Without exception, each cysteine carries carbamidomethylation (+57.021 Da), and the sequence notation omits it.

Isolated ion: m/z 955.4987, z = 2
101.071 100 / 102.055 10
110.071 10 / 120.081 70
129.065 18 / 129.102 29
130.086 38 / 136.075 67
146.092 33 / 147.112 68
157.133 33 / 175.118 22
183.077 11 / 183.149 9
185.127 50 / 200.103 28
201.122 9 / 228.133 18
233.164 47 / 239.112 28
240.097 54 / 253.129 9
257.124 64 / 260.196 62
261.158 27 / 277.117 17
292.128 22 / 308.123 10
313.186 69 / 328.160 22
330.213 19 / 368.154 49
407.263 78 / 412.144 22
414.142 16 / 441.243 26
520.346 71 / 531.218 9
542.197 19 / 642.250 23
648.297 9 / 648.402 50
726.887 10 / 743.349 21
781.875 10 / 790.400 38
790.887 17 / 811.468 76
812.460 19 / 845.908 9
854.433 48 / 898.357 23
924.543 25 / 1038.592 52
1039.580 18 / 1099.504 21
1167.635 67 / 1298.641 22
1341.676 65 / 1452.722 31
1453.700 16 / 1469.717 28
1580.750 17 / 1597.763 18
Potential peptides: unidentified
Measured neutral mass: 1908.983 Da

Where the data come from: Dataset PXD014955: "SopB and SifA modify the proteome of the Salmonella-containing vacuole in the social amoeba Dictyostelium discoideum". The study covers Dictyostelium discoideum and Salmonella enterica subsp. enterica serovar Typhimurium str. 14028S. Experimental condition: fraction: gel slice 6. Peptides were produced with trypsin as the protease. Acquired on Q Exactive with HCD.